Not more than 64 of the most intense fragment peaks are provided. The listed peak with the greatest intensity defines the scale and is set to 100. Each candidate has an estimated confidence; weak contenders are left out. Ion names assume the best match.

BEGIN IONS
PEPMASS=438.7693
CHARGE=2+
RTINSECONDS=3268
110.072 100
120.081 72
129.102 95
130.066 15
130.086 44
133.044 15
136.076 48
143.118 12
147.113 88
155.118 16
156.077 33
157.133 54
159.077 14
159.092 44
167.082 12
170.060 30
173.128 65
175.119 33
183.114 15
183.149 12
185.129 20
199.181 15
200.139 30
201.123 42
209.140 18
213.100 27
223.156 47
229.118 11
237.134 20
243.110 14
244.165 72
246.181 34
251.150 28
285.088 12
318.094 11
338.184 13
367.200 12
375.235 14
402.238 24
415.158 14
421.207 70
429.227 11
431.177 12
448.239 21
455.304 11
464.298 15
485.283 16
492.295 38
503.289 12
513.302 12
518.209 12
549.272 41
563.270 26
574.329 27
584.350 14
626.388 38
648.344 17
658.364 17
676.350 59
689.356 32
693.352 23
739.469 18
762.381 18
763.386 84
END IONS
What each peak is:
- 147.113: y1 +K
- 246.181: y2 +V
- 513.302: y5 +ID[-18.0106]G
- 626.388: y6 +I
- 739.469: y7 +I
- 251.150: b2 +HI
- 574.329: b5 +IID[-18.0106]
- 129.102: y1-H2O
- 130.086: y1-NH3
- 223.156: a2
- 367.200: internal-ID[-18.0106]GV
- 110.072: immonium H
Interpretation: HIIID[-18.0106]GVK
Probability correct: 0.85
Elemental formula: C41H69N11O10
Calculated monoisotopic mass: 875.5229 Da
Intensity explained: 28%
Bond coverage: 6 of 7
Precursor neutral mass: 875.524 Da

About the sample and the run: Protease used: trypsin. Ion dissociation was performed by HCD.